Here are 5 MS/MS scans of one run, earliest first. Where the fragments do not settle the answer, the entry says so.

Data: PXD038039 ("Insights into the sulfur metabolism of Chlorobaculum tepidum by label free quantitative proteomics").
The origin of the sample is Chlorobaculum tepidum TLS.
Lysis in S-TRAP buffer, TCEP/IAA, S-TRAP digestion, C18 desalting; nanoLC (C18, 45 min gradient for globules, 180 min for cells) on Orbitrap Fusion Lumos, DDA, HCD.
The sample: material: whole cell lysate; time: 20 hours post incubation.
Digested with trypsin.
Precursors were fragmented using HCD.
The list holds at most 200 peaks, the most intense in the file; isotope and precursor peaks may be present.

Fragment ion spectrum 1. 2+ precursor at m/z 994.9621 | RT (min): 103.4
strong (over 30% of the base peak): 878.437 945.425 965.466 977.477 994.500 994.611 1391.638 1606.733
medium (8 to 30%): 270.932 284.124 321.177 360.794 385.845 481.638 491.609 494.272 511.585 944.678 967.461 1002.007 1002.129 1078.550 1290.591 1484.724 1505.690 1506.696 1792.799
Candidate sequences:
  VPGETNTD(-h2o)DLSPASEAFTR	45%
  VPGETNTDD(-h2o)LSPASEAFTR	45%
Observed mass: 1987.910 Da
Matched peaks for the first candidate:
494.272	y4
878.437	y8
965.466	y9
1078.550	y10
1290.591	y12
1391.638	y13
1505.690	y14
1606.733	y15
1792.799	y17
945.425	y18++
284.124	internal-PGE
1506.696	y14 13C

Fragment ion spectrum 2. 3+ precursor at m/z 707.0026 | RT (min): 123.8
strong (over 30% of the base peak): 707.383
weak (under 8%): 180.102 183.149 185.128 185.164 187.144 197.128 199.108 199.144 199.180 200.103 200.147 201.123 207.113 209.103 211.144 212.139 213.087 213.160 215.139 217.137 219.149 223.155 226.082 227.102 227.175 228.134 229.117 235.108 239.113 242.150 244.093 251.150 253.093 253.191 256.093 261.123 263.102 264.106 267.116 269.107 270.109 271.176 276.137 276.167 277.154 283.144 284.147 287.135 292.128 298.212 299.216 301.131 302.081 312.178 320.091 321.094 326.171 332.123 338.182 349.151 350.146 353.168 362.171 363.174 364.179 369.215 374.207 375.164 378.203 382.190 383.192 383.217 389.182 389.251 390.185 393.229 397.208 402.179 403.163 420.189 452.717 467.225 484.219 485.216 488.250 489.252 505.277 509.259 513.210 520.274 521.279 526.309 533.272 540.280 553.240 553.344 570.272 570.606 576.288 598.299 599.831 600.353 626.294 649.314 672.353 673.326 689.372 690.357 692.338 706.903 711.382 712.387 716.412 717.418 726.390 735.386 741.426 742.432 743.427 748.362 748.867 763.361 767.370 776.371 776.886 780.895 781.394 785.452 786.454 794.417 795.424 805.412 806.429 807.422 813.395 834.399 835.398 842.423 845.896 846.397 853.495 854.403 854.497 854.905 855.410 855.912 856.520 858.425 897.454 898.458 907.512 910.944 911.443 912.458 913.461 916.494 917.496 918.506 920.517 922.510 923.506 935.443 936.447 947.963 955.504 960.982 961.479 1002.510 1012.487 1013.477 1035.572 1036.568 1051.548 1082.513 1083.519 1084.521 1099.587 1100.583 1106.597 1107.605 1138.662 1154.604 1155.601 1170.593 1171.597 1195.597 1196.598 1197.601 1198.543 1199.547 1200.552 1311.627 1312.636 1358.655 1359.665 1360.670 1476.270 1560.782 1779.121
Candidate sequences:
  DGM(ox)FVGLALDADNQEHLTR isolated at M+1	80%
  anything else	20%
Observed mass: 2117.986 Da (M+1 peak)
Matched peaks:
276.167	y2
389.251	y3
526.309	y4
897.454	y7
1012.487	y8
1198.543	y10
1311.627	y11
776.886	y14++
320.091	b3
256.093	b3-CH4SO
302.081	b3-H2O
403.163	b4-CH4SO
321.094	b3 13C
898.458	y7 13C
1199.547	y10 13C
1200.552	y10 13C2
1312.636	y11 13C

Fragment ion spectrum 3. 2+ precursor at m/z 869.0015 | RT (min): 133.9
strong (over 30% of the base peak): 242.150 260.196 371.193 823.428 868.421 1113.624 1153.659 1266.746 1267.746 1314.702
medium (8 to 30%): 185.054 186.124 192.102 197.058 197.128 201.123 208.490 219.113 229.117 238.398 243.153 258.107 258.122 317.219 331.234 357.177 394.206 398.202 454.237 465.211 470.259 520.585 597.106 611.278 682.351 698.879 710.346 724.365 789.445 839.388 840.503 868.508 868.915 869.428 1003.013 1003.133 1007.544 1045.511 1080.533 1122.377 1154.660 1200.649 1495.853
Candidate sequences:
  IQEVLSGSHELVLALK isolated at M+1	90%
Monoisotopic mass: 1734.9880 Da
Bond coverage: 7 of 15
Observed mass: 1735.988 Da (M+1 peak)
Matched peaks:
260.196	y2
331.234	y3
1153.659	y11
1266.746	y12
242.150	b2
371.193	b3
470.259	b4
1080.533	b10
357.177	internal-QEV
243.153	b2 13C
1154.660	y11 13C
1267.746	y12 13C

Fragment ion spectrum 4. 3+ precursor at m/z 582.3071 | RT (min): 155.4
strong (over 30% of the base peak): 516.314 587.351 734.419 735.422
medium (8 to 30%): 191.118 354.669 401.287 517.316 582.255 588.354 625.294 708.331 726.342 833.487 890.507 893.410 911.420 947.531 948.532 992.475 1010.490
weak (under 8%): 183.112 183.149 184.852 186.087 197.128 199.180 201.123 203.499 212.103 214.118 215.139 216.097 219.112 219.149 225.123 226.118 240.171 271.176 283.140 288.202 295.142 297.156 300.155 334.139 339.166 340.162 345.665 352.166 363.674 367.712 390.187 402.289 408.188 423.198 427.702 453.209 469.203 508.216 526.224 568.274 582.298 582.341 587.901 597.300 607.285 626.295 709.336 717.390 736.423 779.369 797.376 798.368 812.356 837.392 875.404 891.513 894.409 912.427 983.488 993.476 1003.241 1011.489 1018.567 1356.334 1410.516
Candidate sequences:
  GPGAGGEVTAGGVFADILR isolated at M+1	99%
Monoisotopic mass: 1742.8951 Da
Bond coverage: 14 of 18
Observed mass: 1743.899 Da (M+1 peak)
Matched peaks:
288.202	y2
401.287	y3
516.314	y4
587.351	y5
734.419	y6
367.712	y6++
833.487	y7
890.507	y8
947.531	y9
1018.567	y10
212.103	b3
283.140	b4
340.162	b5
526.224	b7
625.294	b8
726.342	b9
797.376	b10
911.420	b12
1010.490	b13
271.176	y2-NH3
717.390	y6-NH3
508.216	b7-H2O
607.285	b8-H2O
708.331	b9-H2O
779.369	b10-H2O
893.410	b12-H2O
992.475	b13-H2O
597.300	a8
183.112	internal-VT-H2O
186.087	internal-GAG
191.118	internal-FA-CO
201.123	internal-VT
214.118	internal-GGV
219.112	internal-FA
226.118	internal-PGA
300.155	internal-ADI
334.139	internal-FAD
469.203	internal-PGAGGE
402.289	y3 13C
517.316	y4 13C
588.354	y5 13C
626.295	b8 13C
709.336	b9-H2O 13C
735.422	y6 13C
736.423	y6 13C2
891.513	y8 13C
894.409	b12-H2O 13C
912.427	b12 13C
948.532	y9 13C
993.476	b13-H2O 13C
1011.489	b13 13C

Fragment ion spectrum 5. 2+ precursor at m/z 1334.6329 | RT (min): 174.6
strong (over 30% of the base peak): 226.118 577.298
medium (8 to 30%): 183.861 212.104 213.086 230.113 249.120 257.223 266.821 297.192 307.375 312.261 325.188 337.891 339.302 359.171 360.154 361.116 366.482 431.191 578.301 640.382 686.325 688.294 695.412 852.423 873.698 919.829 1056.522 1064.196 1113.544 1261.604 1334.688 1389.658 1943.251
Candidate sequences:
  QTFTPQVM(ox)TDIGAFGGFFQPDFAK isolated at M+2	60%
  anything else	40%
Observed mass: 2667.251 Da (M+2 peak)
Matched peaks:
577.298	y5
852.423	y7
1056.522	y9
1113.544	y10
230.113	b2
212.104	b2-H2O
213.086	b2-NH3
359.171	b3-H2O
360.154	b3-NH3
686.325	b6-NH3
1389.658	b13-NH3
226.118	internal-PQ
325.188	internal-PQV
431.191	internal-PDFA
688.294	internal-PQVM(ox)TD
578.301	y5 13C